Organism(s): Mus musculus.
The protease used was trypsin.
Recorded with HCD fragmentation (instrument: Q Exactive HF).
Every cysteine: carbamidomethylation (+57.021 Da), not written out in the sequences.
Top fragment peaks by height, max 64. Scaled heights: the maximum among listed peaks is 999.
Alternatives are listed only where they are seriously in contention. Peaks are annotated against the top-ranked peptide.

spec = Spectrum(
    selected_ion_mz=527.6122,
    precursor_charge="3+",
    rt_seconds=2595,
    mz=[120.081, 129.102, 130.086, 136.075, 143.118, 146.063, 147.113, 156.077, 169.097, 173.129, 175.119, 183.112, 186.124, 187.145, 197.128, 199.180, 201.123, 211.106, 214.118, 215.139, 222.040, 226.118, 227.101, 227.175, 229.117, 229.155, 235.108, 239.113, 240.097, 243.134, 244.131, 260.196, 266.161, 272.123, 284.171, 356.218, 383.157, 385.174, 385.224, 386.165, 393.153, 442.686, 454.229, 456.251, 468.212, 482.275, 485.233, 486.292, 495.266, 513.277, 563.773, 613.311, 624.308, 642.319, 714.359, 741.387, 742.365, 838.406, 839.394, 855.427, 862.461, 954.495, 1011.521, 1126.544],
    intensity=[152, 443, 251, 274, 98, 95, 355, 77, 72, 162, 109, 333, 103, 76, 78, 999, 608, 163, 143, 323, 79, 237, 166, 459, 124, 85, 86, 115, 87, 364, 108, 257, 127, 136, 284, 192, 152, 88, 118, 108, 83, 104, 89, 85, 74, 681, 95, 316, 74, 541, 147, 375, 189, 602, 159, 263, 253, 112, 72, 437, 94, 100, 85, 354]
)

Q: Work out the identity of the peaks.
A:
147.113 → y1 +K
284.171 → y2 +H
456.251 → y4 +AT
513.277 → y5 +G
642.319 → y6 +E
741.387 → y7 +V
855.427 → y8 +N
954.495 → y9 +V
1011.521 → y10 +G
1126.544 → y11 +N(deam)
563.773 → y11++
613.311 → y12++ +V
227.175 → b2 +IL
356.218 → b3 +E
129.102 → y1-H2O
130.086 → y1-NH3
266.161 → y2-H2O
495.266 → y5-H2O
624.308 → y6-H2O
838.406 → y8-NH3
199.180 → a2
186.124 → VN-CO internal
201.123 → EV-CO internal
211.106 → EV-H2O internal
214.118 → VN internal
215.139 → LE-CO internal
229.117 → EV internal
239.113 → TH internal
243.134 → LE internal
272.123 → VN(deam)G internal
386.165 → N(deam)GVN internal

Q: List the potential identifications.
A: ILEVN(deam)GVNVEGATHK, probability 0.99

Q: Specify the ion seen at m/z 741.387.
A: At m/z 741.387: y7, corresponding to the last 7 residues (VEGATHK), charge 1+.

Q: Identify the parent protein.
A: Sorting nexin-27 (Snx27, Q3UHD6), residues 99 to 113.